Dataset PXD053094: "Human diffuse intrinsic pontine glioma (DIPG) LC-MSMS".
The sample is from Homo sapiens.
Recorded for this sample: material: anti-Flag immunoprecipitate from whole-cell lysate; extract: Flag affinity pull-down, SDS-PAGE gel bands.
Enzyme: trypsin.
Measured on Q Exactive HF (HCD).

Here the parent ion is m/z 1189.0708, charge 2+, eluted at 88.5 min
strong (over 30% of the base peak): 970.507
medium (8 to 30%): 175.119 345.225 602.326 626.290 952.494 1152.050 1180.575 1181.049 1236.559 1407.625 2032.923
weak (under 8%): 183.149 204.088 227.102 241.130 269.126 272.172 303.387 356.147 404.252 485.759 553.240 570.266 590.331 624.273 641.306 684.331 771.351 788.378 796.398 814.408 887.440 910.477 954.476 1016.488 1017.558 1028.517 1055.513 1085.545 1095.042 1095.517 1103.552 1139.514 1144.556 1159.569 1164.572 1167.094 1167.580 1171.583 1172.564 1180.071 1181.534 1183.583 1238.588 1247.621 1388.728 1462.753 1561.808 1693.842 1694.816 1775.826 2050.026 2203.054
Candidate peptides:
* (+57.02)-NPPGFAFVEFEDPRDAADAVR 70%
* something unlisted 30%
Identified fragments:
ion	m/z
y1+	175.119
a2+	241.130
b2+	269.126
y3+	345.225
b5-NH3+	553.240
b5+	570.266
y6+	602.326
b6-NH3+	624.273
internal-PRDAAD	626.290
b6+	641.306
b7-NH3+	771.351
b7+	788.378
b8+	887.440
y9-H2O+	952.494
y9+	970.507
b9+	1016.488
y10+	1085.545
y20++	1103.552
precursor-H2O++	1180.071
precursor-H2O++ isotope	1180.575
b12+	1407.625
b15+	1775.826
b18+	2032.923